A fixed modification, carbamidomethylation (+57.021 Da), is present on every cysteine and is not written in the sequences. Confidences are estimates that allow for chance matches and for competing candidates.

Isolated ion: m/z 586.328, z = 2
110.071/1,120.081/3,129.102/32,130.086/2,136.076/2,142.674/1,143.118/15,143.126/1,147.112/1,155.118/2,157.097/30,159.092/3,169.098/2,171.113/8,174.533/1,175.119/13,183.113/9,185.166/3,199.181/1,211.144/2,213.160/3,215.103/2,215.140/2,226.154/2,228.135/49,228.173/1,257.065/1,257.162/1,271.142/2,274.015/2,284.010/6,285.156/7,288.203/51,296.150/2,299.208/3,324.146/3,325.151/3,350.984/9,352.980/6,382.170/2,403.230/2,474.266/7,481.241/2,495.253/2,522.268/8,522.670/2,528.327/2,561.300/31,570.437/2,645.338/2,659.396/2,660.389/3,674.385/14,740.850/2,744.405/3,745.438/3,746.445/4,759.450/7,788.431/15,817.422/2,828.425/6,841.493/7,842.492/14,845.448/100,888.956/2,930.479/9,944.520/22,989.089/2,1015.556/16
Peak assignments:
a2: 129.102
VA-CO internal: 143.118
b2: 157.097
VA internal: 171.113
y1: 175.119
b3: 228.135
VGN internal: 271.142
GNL internal: 285.156
y2: 288.203
y3: 403.230
y4: 474.266
b6-NH3: 481.241
y5: 561.300
y6: 674.385
y7: 788.431
y8-NH3: 828.425
y8: 845.448
y9: 944.520
y10: 1015.556
Peptide candidates:
  GVAVGNLSADLR, 99%
Modified residues: none | Formula: C49H86N16O17 | Monoisotopic mass: 1170.6357 Da | Intensity explained: 72% | Organism: Homo sapiens | Precursor neutral mass: 1170.641 Da

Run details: The sample derives from Homo sapiens. Proteins were cut into peptides with trypsin. Peptides were fragmented with HCD.